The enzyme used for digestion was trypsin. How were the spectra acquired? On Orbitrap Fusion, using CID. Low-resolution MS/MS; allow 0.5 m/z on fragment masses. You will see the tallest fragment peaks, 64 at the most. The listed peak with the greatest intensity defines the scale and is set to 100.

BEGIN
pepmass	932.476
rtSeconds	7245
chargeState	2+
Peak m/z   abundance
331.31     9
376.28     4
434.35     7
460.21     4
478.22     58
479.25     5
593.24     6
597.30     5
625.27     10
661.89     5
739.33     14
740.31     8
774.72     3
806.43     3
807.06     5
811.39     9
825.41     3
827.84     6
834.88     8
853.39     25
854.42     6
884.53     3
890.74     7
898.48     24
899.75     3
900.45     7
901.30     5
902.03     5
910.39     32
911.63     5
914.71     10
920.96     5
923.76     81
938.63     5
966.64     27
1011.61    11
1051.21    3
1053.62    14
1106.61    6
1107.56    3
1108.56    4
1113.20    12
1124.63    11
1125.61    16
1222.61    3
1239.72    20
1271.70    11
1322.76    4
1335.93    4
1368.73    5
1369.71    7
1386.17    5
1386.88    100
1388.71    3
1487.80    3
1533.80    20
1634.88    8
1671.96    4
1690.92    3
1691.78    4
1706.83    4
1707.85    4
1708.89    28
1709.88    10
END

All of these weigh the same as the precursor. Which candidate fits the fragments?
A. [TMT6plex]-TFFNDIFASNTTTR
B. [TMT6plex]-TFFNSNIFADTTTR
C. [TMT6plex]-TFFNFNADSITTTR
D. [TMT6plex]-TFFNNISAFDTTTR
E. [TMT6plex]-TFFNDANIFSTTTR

Final answer: D, [TMT6plex]-TFFNNISAFDTTTR.

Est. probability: 99%
Peak annotations:
b1	331.31
y4 or b2	478.22
y5	593.24
a3	597.30
b3	625.27
b4	739.33
y7	811.39
a5	825.41
b5	853.39
b5 isotope	854.42
y8	898.48
prec-H2O++	923.76
a6	938.63
b6	966.64
y9	1011.61
b7	1053.62
b8-H2O	1106.61
y10-NH3	1108.56
b8	1124.63
y10	1125.61
y11-NH3	1222.61
y11	1239.72
b9	1271.70
y12 or b10	1386.88
b11	1487.80
y13	1533.80
b13-H2O	1671.96